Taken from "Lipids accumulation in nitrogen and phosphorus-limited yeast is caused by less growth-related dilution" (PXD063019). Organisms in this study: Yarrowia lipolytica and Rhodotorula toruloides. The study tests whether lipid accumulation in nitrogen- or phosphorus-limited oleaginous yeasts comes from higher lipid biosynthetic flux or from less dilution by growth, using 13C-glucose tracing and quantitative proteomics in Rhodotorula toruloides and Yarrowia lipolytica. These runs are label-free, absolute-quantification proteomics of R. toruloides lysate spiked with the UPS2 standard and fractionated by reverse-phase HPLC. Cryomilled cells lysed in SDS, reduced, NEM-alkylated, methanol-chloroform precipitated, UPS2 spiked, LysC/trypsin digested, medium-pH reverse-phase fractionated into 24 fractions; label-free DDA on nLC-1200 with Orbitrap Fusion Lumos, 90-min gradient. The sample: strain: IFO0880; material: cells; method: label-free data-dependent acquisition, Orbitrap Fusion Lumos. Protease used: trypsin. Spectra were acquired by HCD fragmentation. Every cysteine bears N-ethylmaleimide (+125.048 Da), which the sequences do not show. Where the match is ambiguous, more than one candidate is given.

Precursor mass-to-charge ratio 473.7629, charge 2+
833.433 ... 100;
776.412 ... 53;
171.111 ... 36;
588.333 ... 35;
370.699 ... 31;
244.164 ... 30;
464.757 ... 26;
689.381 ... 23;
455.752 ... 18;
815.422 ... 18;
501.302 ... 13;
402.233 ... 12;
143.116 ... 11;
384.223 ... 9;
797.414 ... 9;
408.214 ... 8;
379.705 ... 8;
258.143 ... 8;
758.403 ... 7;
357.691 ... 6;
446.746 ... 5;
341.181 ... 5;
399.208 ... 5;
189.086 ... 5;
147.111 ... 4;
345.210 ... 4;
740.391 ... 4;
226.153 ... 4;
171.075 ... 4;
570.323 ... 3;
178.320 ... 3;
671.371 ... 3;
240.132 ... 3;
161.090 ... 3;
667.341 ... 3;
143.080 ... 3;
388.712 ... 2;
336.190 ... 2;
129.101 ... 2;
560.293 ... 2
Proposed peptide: LGSTSVGTPK (99%)
Mods: none; Chemical formula: C40H71N11O15; Monoisotopic mass: 945.5131 Da; Protein: BY PROTMAP: gi|472584031|gb|EMS21647.1| DNA-3-methyladenine glycosylase II [Rhodosporidium toruloides NP11] gi|647400328|emb|CDR45711.1| RHTO0S11e03554g1_1 [Rhodosporidium toruloides] (FGENESH: predicted gene_3.134, A0A0K3CB16); Protein positions: 307-316; Taxon: Rhodotorula toruloides; Order taken from the database: none
Peak annotations: y(1) 147.111; y(2) 244.164; y(3) 345.210; y(4) 402.233; y(5) 501.302; y(6) 588.333; y(7) 689.381; y(8) 776.412; y(8)(2+) 388.712; y(9) 833.433; b(2) 171.111; b(3) 258.143; y(1)-18 129.101; y(2)-18 226.153; y(4)-18 384.223; y(6)-18 570.323; y(7)-18 671.371; y(7)-18(2+) 336.190; y(8)-18 758.403; y(8)-18(2+) 379.705; y(9)-18 815.422; y(9)-18(2+) 408.214; b(3)-18 240.132; b(4)-18 341.181; a(2) 143.116; prec-18(2+) 464.757; internal ST-28 161.090; internal ST-18 171.075; internal ST 189.086